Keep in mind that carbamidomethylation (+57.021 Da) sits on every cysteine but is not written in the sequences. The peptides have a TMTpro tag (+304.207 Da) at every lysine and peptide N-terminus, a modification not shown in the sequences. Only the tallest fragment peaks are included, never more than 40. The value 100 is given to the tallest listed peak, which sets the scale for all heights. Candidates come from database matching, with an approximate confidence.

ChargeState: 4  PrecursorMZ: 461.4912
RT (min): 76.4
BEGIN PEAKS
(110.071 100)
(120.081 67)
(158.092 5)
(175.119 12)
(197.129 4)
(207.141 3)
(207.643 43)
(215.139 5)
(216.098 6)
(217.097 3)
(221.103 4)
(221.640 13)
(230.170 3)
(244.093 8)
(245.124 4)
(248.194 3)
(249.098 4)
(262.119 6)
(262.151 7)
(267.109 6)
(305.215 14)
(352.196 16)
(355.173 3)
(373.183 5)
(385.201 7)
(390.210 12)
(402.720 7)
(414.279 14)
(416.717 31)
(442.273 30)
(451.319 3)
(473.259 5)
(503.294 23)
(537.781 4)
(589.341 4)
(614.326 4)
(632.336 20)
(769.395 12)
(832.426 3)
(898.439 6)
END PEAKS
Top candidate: HFNELEHELQSR
Reliability: 0.99
Alternative assignments: n/a
Modified residues: only the fixed ones
Molecular formula: C74[13C]7H124N22[15N]2O25
Monoisotopic mass: 1841.9345 Da
Mass error: +0.6 ppm
Intensity explained: 85%
Cleavages seen: 11 of 11
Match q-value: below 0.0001
Protein match: Autophagy-related protein 9A (ATG9A, Q7Z3C6)
Protein's organism: Homo sapiens
Neutral mass: 1841.936 Da
Assigned peaks: 175.119: y1, 262.151: y2, 390.210: y3, 503.294: y4, 632.336: y5, 769.395: y6, 385.201: y6²⁺, 898.439: y7, 442.273: b1, 221.640: b1²⁺, 589.341: b2, 352.196: b3²⁺, 832.426: b4, 416.717: b4²⁺, 473.259: b5²⁺, 537.781: b6²⁺, 158.092: y1-NH3, 245.124: y2-NH3, 373.183: y3-NH3, 614.326: y5-H2O, 414.279: a1, 216.098: int(QS), 244.093: int(NE), 249.098: int(EH-H2O), 262.119: int(FN), 267.109: int(EH), 110.071: Imm-H, 120.081: Imm-F, 305.215: cleaved tag

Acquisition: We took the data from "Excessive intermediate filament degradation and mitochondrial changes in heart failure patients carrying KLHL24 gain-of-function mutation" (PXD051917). This sample is of Homo sapiens origin. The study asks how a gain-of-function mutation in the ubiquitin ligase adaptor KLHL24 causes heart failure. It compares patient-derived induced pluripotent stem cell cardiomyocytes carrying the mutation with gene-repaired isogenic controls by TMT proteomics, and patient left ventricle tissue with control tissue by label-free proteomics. The protease here was trypsin. Fragmentation was carried out by HCD, with Orbitrap Exploris 480 as the instrument.